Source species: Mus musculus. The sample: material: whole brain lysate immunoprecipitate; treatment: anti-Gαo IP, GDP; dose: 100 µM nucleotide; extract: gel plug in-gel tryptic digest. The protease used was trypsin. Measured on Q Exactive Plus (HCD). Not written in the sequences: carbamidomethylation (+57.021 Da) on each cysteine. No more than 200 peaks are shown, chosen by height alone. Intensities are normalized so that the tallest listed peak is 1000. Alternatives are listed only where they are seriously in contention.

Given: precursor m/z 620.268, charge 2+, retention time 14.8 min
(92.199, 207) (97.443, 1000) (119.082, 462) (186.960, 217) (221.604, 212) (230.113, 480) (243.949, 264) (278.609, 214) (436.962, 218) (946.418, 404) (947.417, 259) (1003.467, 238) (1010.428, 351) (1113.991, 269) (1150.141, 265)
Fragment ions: [(1010.428, "y8"), (230.113, "b2 +TQ"), (946.418, "y8-CH4SO"), (947.417, "y8-CH4SO 13C")]
What it could be:
1. TQTQM(ox)DSEQR: 60%
2. something unlisted: 40%